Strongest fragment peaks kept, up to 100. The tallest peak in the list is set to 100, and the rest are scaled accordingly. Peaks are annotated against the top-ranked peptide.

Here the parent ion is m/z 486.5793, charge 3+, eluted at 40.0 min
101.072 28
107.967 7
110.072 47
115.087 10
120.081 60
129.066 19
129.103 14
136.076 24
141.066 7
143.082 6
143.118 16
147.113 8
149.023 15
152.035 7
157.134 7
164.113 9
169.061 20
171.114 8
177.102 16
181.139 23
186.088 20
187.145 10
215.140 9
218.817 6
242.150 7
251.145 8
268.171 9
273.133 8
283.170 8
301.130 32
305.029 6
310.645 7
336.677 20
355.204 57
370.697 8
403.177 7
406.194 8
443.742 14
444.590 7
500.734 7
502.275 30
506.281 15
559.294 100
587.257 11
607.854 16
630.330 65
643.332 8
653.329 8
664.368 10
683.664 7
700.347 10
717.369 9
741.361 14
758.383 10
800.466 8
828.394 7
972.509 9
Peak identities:
y1 +R[+6.0201] 181.139
y2 +S 268.171
y3 +S 355.204
y4 +F 502.275
y5 +G 559.294
y6 +A 630.330
y7 +Q 758.383
y9 +TL 972.509
b2 +GQ 186.088
b5 +YHT 587.257
b6 +L 700.347
b7 +Q 828.394
y1-NH3 164.113
y2-NH3 251.145
y7-NH3 741.361
y7-H2O^2 370.697
b2-NH3 169.061
b7-NH3^2 406.194
int(AG) 129.066
int(TL-CO) 187.145
int(TL) 215.140
int(LQ) 242.150
int(YH-CO) 273.133
int(YH) 301.130
imm Q 101.072
imm H 110.072
imm F 120.081
imm Y 136.076
Best match: GQYHTLQAGFSSR[+6.0201]
Confidence: almost certain, 99%
Calculated monoisotopic mass: 1456.7155 Da | Matched intensity: 70% | Cleavages seen: 10 of 12 | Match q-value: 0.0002 | Protein: Plakophilin-3 (PKP3, Q9Y446) | Neutral mass: 1456.716 Da | Order not shown by the fragments: G1-Q2, Y3-H4

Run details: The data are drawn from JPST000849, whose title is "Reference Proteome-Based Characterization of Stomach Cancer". Sample: Homo sapiens. Protease used: trypsin. Recorded with HCD fragmentation (instrument: Q Exactive).